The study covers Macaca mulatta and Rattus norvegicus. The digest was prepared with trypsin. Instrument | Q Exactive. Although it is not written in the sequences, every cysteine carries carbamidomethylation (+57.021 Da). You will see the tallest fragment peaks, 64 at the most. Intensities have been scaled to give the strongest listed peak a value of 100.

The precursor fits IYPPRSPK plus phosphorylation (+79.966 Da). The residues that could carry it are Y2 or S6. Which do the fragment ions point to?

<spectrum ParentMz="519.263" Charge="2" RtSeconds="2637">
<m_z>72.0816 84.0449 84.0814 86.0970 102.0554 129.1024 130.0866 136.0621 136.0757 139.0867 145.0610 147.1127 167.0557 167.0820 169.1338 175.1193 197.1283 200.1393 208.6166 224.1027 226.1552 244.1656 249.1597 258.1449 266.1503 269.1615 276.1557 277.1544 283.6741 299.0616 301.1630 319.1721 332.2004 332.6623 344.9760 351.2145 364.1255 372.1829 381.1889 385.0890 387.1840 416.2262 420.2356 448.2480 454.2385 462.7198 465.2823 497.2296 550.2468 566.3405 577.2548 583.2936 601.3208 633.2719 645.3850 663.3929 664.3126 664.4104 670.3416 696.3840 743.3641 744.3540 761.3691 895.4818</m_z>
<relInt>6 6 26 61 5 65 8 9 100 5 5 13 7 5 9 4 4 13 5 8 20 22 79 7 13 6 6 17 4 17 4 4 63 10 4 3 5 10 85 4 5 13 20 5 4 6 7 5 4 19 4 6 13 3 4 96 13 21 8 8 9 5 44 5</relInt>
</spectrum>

The fragment evidence, b2 at 277.1544, y6(2+) at 381.1889 and y6 at 761.3691, agrees with S6 but not with Y2. The peptide is IYPPRS(ph)PK, with the modification on S6.

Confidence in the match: very strong
Assigned peaks:
147.1127,y1 +K
244.1656,y2 +P
664.3126,y5 +PRS(ph)
332.6623,y5(2+)
761.3691,y6 +P
381.1889,y6(2+)
462.7198,y7(2+) +Y
277.1544,b2 +IY
129.1024,y1-H2O
130.0866,y1-NH3
226.1552,y2-H2O
566.3405,y5-H3PO4
283.6741,y5-H3PO4(2+)
663.3929,y6-H3PO4
743.3641,y6-H2O
332.2004,y6-H3PO4(2+)
372.1829,y6-H2O(2+)
696.3840,b6-H3PO4
249.1597,a2
351.2145,PPR internal
84.0814,K-NH3 immonium
86.0970,L/I immonium
136.0757,Y immonium